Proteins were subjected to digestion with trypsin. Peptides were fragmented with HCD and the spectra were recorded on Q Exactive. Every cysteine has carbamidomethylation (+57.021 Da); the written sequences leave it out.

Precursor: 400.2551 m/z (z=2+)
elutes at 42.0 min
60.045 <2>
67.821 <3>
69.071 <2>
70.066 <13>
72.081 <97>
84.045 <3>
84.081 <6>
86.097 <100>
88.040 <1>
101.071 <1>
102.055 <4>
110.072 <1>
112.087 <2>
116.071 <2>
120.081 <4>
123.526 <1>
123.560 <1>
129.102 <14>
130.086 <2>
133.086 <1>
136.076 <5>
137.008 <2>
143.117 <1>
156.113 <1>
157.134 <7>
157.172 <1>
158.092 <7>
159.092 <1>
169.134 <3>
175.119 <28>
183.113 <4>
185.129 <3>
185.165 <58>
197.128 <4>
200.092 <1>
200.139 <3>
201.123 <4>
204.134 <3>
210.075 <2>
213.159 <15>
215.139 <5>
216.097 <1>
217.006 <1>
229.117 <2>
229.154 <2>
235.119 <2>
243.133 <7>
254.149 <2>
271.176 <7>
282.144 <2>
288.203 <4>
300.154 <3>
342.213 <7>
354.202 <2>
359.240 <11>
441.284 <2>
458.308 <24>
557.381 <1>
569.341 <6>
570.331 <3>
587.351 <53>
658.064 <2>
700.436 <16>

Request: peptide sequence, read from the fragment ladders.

The neutral mass calculated from the precursor m/z 400.2551 and charge 2+ is 798.496 Da.

y fragments, read from the C-terminus, starting with one water and one proton (19.018):
y1 175.119: +156.101 = R
y2 288.203: +113.084 = L/I
y3 359.240: +71.037 = A
y4 458.308: +99.068 = V
y5 587.351: +129.043 = E
y6 700.436: +113.085 = L/I
Taking the last y ion from MH+ leaves 99.07 = V

Sequence matched: VLEVALR (theoretical mass 798.496 Da). The ladders do not distinguish L from I.

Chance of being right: 0.99
Assigned peaks: imm. V = 72.08, imm. E-H2O = 84.05, imm. L/I = 86.10, imm. E = 102.06, imm. R-NH3 = 112.09, AL-CO internal = 157.13, y1-NH3 = 158.09, y1 = 175.12, AL internal = 185.13, a2 = 185.17, EV-CO internal = 201.12, b2 = 213.16, LE-CO internal = 215.14, EV internal = 229.12, LE internal = 243.13, y2-NH3 = 271.18, EVA-H2O internal = 282.14, y2 = 288.20, EVA internal = 300.15, y3-NH3 = 342.21, y3 = 359.24, y4-NH3 = 441.28, y4 = 458.31, y5-H2O = 569.34, y5 = 587.35, y6 = 700.44